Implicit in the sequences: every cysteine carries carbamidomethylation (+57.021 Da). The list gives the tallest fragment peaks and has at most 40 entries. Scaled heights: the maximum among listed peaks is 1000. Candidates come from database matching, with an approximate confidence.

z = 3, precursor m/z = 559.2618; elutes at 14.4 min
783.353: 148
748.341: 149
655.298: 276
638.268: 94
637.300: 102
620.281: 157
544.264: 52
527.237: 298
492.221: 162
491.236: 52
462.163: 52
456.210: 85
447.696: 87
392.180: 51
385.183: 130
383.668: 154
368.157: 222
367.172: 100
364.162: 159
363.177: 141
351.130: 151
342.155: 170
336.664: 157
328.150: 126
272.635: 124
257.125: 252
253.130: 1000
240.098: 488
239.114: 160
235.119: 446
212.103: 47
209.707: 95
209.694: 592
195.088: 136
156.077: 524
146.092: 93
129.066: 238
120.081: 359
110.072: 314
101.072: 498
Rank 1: FGHGQQQQQQQQPH
Chance of being right: 99%
Alternatives: none found
Modified residues: none | Share of listed intensity explained: 70% | Bonds covered: 8 of 13 | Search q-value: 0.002 | Cleavage: one end was not made by the enzyme | Residues the ladder does not order: F1-H3, G4-Q5
Ion assignments:
imm. Q	101.072
imm. H	110.072
imm. F	120.081
y1	156.077
internal GH	195.088
y2-H2O	235.119
y2	253.130
internal QQ	257.125
b6++	328.150
b3	342.155
y3-H2O	363.177
y3-NH3	364.162
b7-NH3++	383.668
internal QQQ	385.183
b7++	392.180
b8-NH3++	447.696
b8++	456.210
y4-H2O	491.236
y4-NH3	492.221
b5	527.237
y5-NH3	620.281
y5	637.300
b6-NH3	638.268
b6	655.298
y6-NH3	748.341
b7	783.353

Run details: Derived from Macrostomum lignano. Conditions of this sample: strain: DV1; material: tail tissue; extract: deglycosylated. Digested with trypsin. Instrument: Q Exactive, HCD.